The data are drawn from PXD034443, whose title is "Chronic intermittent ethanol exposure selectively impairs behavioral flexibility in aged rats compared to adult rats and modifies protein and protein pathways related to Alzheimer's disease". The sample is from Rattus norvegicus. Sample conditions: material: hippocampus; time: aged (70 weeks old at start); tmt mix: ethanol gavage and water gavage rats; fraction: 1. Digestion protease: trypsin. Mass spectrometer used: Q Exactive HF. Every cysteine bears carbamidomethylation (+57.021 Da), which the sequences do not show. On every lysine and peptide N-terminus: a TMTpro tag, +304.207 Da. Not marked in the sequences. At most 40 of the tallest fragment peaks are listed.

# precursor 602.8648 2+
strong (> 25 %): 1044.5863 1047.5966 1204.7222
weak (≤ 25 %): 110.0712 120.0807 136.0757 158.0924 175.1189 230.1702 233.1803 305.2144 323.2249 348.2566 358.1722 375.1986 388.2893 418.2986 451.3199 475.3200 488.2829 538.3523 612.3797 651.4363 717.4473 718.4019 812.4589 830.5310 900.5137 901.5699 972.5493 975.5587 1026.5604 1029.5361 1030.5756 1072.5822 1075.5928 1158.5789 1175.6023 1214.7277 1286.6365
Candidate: GLEILAER
Match probability: 0.90
Alternative assignments: none in contention
Modifications: only the fixed ones; Precursor mass error: +0.2 ppm; Explained intensity: 31%; Cleavages seen: 5 of 7; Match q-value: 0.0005; Protein: Negative regulator of ubiquitin-like proteins 1 (Nub1, A0ABK0LZ87); Residues: 200-207; Protein's organism: Rattus norvegicus; Observed mass: 1203.715 Da; Order taken from the database: G1-L2, E3-I4
Fragment ions: 158.09 = y1-17 | 175.12 = y1 | 305.21 = cleaved tag | 358.17 = y3-17 | 375.20 = y3 | 475.32 = b2 | 488.28 = y4 | 717.45 = b4 | 830.53 = b5 | 901.57 = b6 | 1204.72 = p